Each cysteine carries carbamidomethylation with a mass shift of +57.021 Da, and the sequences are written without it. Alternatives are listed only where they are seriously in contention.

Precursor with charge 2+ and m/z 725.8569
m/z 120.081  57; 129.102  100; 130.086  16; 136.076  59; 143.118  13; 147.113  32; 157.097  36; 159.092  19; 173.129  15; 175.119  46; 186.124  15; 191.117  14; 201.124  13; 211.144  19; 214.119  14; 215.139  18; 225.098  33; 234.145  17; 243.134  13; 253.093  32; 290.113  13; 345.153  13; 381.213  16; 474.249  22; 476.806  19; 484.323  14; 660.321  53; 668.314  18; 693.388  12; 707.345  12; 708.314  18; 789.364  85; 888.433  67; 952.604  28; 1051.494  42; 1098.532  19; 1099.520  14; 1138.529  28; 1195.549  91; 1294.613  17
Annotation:
- 175.12: y1
- 660.32: y5
- 789.36: y6
- 888.43: y7
- 1051.49: y8
- 1138.53: y9
- 1195.55: y10
- 1294.61: y11
- 157.10: b2
- 129.10: a2
- 136.08: imm. Y
- 159.09: imm. W
Proposed peptide: GVVGSYVEWANNR
Assignment confidence: almost certain
Lower-ranked matches: nothing close
Modifications: none | Formula: C64H95N19O20 | Calculated mass: 1449.7001 Da | Error: -0.6 ppm | Bond coverage: 8 of 12 | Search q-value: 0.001 | Termini: one end was not made by the enzyme | Stretches of unproven order: G1-V2, W9-N12

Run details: Sample details: organism: Metallosphaera javensis; material: whole cells; treatment: none (host monoculture). The proteins underwent trypsin digestion. Tandem mass spectra were obtained on Orbitrap Exploris 480 by means of HCD fragmentation.